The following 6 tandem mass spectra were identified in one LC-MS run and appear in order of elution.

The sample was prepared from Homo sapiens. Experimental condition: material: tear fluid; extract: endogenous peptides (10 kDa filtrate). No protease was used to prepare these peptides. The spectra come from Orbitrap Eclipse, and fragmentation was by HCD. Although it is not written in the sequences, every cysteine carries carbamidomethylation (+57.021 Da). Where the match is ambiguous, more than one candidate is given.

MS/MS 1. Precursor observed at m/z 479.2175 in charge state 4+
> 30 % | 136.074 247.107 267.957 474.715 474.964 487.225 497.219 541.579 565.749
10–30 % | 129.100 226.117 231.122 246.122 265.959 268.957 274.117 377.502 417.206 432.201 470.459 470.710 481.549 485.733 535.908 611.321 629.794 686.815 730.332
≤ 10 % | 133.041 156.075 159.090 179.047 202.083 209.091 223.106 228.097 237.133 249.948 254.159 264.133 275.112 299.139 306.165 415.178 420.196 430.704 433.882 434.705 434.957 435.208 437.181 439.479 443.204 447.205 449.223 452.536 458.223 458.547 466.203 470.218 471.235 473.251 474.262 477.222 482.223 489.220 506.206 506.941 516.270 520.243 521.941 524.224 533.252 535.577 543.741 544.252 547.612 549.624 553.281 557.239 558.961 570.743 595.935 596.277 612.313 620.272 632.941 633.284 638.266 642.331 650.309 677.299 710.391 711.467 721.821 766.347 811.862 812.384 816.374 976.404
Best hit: QYYSNKHCRGSTPRC
Confidence: secure
Intensity explained: 52%
Protein match: Phospholipase A2, membrane associated (PLA2G2A, P14555)
Residues: 130-144
Organism: Homo sapiens
Precursor neutral mass: 1912.841 Da
Matched peaks:
| m/z | ion |
|---|---|
| 133.041 | C(cam) immonium |
| 136.074 | Y immonium |
| 179.047 | y1 |
| 202.083 | internal SN |
| 254.159 | internal PR |
| 264.133 | a2 |
| 274.117 | b2-H2O |
| 377.502 | y9³⁺ |
| 415.178 | y3-NH3 |
| 417.206 | y7²⁺ |
| 420.196 | y10³⁺ |
| 432.201 | y3 |
| 437.181 | b3-H2O |
| 447.205 | y14⁴⁺ |
| 474.715 | precursor-H2O⁴⁺ |
| 474.964 | precursor-NH3⁴⁺ |
| 487.225 | y12³⁺ |
| 497.219 | y8²⁺ |
| 533.252 | y4 |
| 541.579 | y13³⁺ |
| 557.239 | y9-NH3²⁺ |
| 565.749 | y9²⁺ |
| 595.935 | y14³⁺ |
| 620.272 | y5 |
| 629.794 | y10²⁺ |
| 677.299 | y6 |
| 686.815 | y11²⁺ |
| 721.821 | y12-NH3²⁺ |
| 730.332 | y12²⁺ |
| 766.347 | b6-H2O |
| 811.862 | y13²⁺ |
| 816.374 | y7-NH3 |
| 976.404 | y8-NH3 |

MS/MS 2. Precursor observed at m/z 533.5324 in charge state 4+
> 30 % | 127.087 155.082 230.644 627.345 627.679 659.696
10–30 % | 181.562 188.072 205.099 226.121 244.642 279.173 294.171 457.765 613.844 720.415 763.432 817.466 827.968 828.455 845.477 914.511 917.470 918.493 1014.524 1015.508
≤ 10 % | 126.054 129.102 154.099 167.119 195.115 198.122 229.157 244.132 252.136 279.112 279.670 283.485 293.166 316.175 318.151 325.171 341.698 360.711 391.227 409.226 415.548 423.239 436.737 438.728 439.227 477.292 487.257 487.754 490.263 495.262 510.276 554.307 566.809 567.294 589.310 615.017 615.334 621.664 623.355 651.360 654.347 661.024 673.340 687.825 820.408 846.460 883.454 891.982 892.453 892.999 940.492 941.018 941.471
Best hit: GPPPQEGNKPQRPPPPGRPQ
Confidence: probable
Intensity explained: 42%
Protein match: Basic salivary proline-rich protein 3 (PRB3, Q04118)
Residues: 290-309
Organism: Homo sapiens
Precursor neutral mass: 2130.100 Da
Matched peaks:
| m/z | ion |
|---|---|
| 127.087 | a2 |
| 155.082 | b2 |
| 226.121 | y2-H2O |
| 244.132 | y2 |
| 252.136 | b3 |
| 423.239 | y8²⁺ |
| 554.307 | y5 |
| 613.844 | y11²⁺ |
| 627.345 | y17³⁺ |
| 627.679 | y17³⁺ isotope |
| 651.360 | y6 |
| 659.696 | y18³⁺ |
| 763.432 | y14²⁺ |
| 828.455 | y8-NH3 |
| 845.477 | y8 |
| 883.454 | y16-NH3²⁺ |
| 891.982 | y16²⁺ |
| 940.492 | y17²⁺ |

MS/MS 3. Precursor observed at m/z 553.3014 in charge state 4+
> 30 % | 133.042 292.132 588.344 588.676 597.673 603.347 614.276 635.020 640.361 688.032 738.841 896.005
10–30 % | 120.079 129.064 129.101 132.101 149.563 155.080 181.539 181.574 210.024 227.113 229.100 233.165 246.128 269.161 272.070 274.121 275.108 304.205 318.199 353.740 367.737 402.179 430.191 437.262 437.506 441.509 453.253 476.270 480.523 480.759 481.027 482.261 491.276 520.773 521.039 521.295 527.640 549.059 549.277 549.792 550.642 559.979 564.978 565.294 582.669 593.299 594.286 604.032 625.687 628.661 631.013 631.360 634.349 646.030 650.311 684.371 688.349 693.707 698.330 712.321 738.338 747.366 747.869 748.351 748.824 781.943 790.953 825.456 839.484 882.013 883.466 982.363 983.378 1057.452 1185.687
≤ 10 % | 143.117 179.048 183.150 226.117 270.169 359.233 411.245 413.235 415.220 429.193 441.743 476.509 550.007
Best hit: KVRGPPVSCIKRDSPIQCI
Confidence: secure
Intensity explained: 31%
Protein match: Lactotransferrin (LTF, P02788)
Residues: 47-65
Organism: Homo sapiens
Precursor neutral mass: 2209.176 Da
Matched peaks:
| m/z | ion |
|---|---|
| 132.101 | y1 |
| 133.042 | C(cam) immonium |
| 274.121 | y2-H2O |
| 292.132 | y2 |
| 318.199 | b6²⁺ |
| 367.737 | b7²⁺ |
| 402.179 | y3-H2O |
| 411.245 | b8²⁺ |
| 482.261 | b9-H2O²⁺ |
| 491.276 | b9²⁺ |
| 549.792 | y9-H2O²⁺ |
| 559.979 | b15³⁺ |
| 597.673 | b16³⁺ |
| 603.347 | b11-NH3²⁺ |
| 640.361 | b17³⁺ |
| 693.707 | b18³⁺ |
| 781.943 | b14-H2O²⁺ |
| 790.953 | b14²⁺ |
| 896.005 | b16²⁺ |

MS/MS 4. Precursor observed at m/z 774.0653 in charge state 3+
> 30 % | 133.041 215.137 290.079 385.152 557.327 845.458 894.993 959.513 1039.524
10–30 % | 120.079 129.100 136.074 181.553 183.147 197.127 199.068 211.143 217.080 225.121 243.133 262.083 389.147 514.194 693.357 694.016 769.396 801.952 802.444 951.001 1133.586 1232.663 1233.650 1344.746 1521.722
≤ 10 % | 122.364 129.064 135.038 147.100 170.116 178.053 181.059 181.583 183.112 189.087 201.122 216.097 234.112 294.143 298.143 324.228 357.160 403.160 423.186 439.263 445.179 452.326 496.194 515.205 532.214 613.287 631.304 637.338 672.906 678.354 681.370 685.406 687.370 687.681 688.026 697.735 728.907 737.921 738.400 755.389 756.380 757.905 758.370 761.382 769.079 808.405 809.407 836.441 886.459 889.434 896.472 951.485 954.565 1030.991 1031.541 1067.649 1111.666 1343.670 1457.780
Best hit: EICEVSEENYIRLKPLLNT
Confidence: probable
Intensity explained: 58%
Protein match: Transcobalamin-1 (TCN1, P20061)
Residues: 24-42
Organism: Homo sapiens
Precursor neutral mass: 2319.174 Da
Matched peaks:
| m/z | ion |
|---|---|
| 133.041 | C(cam) immonium |
| 136.074 | Y immonium |
| 183.147 | internal PL-CO |
| 211.143 | internal PL |
| 215.137 | a2 |
| 216.097 | y2-H2O |
| 217.080 | y2-NH3 |
| 225.121 | b2-H2O |
| 234.112 | y2 |
| 243.133 | b2 |
| 262.083 | internal CE-CO |
| 290.079 | internal CE |
| 324.228 | internal PLL |
| 385.152 | b3-H2O |
| 389.147 | internal CEV |
| 403.160 | b3 |
| 514.194 | b4-H2O |
| 532.214 | b4 |
| 557.327 | y5 |
| 672.906 | y11²⁺ |
| 693.357 | y17³⁺ |
| 728.907 | y12-NH3²⁺ |
| 801.952 | y13²⁺ |
| 836.441 | y14-H2O²⁺ |
| 845.458 | y14²⁺ |
| 894.993 | y15²⁺ |
| 951.001 | y16-NH3²⁺ |
| 959.513 | y16²⁺ |
| 1039.524 | y17²⁺ |

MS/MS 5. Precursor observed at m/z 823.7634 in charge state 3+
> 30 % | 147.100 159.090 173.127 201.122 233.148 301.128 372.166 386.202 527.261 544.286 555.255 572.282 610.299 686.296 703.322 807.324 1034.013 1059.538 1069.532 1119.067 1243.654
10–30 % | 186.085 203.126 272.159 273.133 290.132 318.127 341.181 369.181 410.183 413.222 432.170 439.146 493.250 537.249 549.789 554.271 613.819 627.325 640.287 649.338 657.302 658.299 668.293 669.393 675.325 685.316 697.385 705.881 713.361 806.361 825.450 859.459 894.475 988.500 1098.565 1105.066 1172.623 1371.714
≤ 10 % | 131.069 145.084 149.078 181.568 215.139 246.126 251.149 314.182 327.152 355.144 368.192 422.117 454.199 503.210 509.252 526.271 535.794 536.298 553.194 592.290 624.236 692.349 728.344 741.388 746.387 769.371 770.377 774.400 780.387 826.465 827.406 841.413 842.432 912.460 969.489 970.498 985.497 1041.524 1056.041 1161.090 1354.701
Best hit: KRDSPIQCIQAIAENRADAVTL
Confidence: secure
Intensity explained: 30%
Protein match: Lactotransferrin (LTF, P02788)
Residues: 57-78
Organism: Homo sapiens
Precursor neutral mass: 2468.268 Da
Matched peaks:
| m/z | ion |
|---|---|
| 215.139 | y2-H2O |
| 233.148 | y2 |
| 272.159 | internal AVT |
| 413.222 | b7²⁺ |
| 493.250 | b8²⁺ |
| 549.789 | b9²⁺ |
| 613.819 | b10²⁺ |
| 649.338 | b11²⁺ |
| 697.385 | b6 |
| 705.881 | b12²⁺ |
| 741.388 | b13²⁺ |
| 825.450 | b7 |
| 842.432 | y8-NH3 |
| 859.459 | y8 |
| 970.498 | y9-H2O |
| 985.497 | b8 |
| 988.500 | y9 |
| 1034.013 | b18²⁺ |
| 1041.524 | y10-H2O |
| 1059.538 | y10 |
| 1069.532 | b19²⁺ |
| 1098.565 | b9 |
| 1119.067 | b20²⁺ |
| 1161.090 | b21-NH3²⁺ |
| 1172.623 | y11 |
| 1243.654 | y12 |
| 1354.701 | y13-NH3 |
| 1371.714 | y13 |

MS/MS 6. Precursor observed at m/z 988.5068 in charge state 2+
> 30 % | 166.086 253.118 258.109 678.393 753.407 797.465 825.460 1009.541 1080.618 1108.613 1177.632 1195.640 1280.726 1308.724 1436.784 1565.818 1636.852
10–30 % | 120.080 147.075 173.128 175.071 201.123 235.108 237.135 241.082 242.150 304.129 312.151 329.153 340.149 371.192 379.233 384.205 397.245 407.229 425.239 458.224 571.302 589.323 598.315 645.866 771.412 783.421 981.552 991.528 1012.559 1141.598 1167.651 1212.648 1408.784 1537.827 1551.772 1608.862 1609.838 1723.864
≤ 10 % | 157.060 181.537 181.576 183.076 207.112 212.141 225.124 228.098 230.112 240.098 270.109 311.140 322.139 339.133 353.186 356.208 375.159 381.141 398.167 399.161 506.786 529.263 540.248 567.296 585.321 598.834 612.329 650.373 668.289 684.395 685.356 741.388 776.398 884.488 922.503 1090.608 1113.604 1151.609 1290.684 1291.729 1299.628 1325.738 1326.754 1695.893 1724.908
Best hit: [Gln->pyro-Glu]-QLSLPRFPSVSLQEASSF
Confidence: secure
Intensity explained: 74%
Protein match: Proline-rich protein 4 (PRR4, Q16378)
Residues: 101-118
Organism: Homo sapiens
Precursor neutral mass: 1974.999 Da
Matched peaks:
| m/z | ion |
|---|---|
| 120.080 | F immonium |
| 147.075 | internal SS-CO |
| 157.060 | internal SS-H2O |
| 166.086 | y1 |
| 173.128 | internal LS-CO |
| 175.071 | internal SS |
| 201.123 | internal LS |
| 207.112 | b2-H2O |
| 225.124 | b2 |
| 230.112 | internal QE-CO |
| 235.108 | y2-H2O |
| 240.098 | internal QE-H2O |
| 242.150 | internal LQ |
| 253.118 | y2 |
| 258.109 | internal QE |
| 312.151 | b3 |
| 322.139 | y3-H2O |
| 340.149 | y3 |
| 371.192 | internal LQE |
| 397.245 | a4 |
| 407.229 | b4-H2O |
| 425.239 | b4 |
| 458.224 | internal SLQE |
| 589.323 | b11-H2O²⁺ |
| 612.329 | internal PSVSLQ |
| 645.866 | b12-H2O²⁺ |
| 668.289 | y6 |
| 678.393 | b6 |
| 776.398 | y14²⁺ |
| 783.421 | b14²⁺ |
| 797.465 | a7 |
| 825.460 | b7 |
| 922.503 | b8 |
| 981.552 | a9 |
| 991.528 | b9-H2O |
| 1009.541 | b9 |
| 1080.618 | a10 |
| 1090.608 | b10-H2O |
| 1108.613 | b10 |
| 1167.651 | a11 |
| 1177.632 | b11-H2O |
| 1195.640 | b11 |
| 1280.726 | a12 |
| 1308.724 | b12 |
| 1408.784 | a13 |
| 1436.784 | b13 |
| 1537.827 | a14 |
| 1551.772 | y14 |
| 1565.818 | b14 |
| 1608.862 | a15 |
| 1636.852 | b15 |